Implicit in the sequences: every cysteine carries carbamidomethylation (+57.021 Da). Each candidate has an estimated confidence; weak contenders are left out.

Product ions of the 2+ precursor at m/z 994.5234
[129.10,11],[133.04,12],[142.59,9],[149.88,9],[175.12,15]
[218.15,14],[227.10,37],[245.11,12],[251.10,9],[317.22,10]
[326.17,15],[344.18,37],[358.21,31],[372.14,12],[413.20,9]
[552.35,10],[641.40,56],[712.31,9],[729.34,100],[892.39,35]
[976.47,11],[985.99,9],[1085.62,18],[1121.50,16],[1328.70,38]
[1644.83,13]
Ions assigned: 641.40 -> y6; 1328.70 -> y12; 227.10 -> b2-H2O; 344.18 -> b3; 358.21 -> int. TQK; 1085.62 -> y10; 326.17 -> b3-H2O; 218.15 -> y2; 1644.83 -> y15; 245.11 -> b2; 129.10 -> y1-H2O; 317.22 -> y3; 985.99 -> precursor-NH3++; 413.20 -> b4-H2O
Suggested sequence: (ac)-TTVSTQNESTQKPVQVAK
Assignment confidence: 0.90
Formula: C83H142N24O32 | Precursor mass error: +5.1 ppm | Share of listed intensity explained: 55% | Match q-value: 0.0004

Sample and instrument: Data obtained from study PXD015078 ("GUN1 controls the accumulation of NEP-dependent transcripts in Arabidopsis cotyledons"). The sample was taken from Arabidopsis thaliana. Recorded for this sample: strain: Col-0; genotype: wild type; material: seedlings (cotyledons); treatment: lincomycin; time: 6 days after sowing; extract: soluble protein fraction. The proteins underwent trypsin digestion. Measurements were performed with Q Exactive as the instrument.